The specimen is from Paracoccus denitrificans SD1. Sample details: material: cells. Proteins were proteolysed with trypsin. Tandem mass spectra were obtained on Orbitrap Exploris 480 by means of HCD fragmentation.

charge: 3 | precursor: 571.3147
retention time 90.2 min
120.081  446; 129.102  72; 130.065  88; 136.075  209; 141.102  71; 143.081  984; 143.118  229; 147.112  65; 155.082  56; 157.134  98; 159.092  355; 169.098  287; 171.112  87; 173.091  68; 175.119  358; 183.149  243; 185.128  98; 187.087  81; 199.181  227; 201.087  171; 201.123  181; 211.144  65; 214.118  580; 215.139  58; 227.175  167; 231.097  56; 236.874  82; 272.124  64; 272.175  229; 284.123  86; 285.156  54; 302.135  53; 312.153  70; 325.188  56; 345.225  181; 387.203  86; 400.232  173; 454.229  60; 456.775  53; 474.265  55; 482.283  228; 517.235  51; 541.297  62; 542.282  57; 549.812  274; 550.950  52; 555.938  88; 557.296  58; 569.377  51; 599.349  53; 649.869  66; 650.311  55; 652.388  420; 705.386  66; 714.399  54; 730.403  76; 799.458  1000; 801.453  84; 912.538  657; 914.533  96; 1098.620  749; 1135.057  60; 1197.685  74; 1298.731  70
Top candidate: AAAAETVWLFGLHAVR 99%
Formula: C80H122N22O20
Theoretical neutral mass: 1710.9206 Da
Share of listed intensity explained: 72%
Bonds covered: 12 of 15
Protein: RNA methyltransferase, TrmH family, group 3 (Pden_3826, A1B8P8)
Precursor neutral mass: 1710.922 Da
Peak labels: immonium F = 120.081, b2 = 143.081, internal GL-CO = 143.118, immonium W = 159.092, internal GL = 171.112, internal AE-CO = 173.091, y1 = 175.119, internal AE = 201.087, internal TV = 201.123, b3 = 214.118, internal ET = 231.097, internal AAE = 272.124, internal AET-H2O = 284.123, b4 = 285.156, internal AET = 302.135, y3 = 345.225, internal TVW = 387.203, y7^2+ = 400.232, y8^2+ = 456.775, y4 = 482.283, y9-NH3^2+ = 541.297, y9^2+ = 549.812, y10^2+ = 599.349, y11^2+ = 649.869, y6 = 652.388, y12-H2O^2+ = 705.386, y12^2+ = 714.399, y7 = 799.458, y8 = 912.538, y9 = 1098.620, y10 = 1197.685, y11 = 1298.731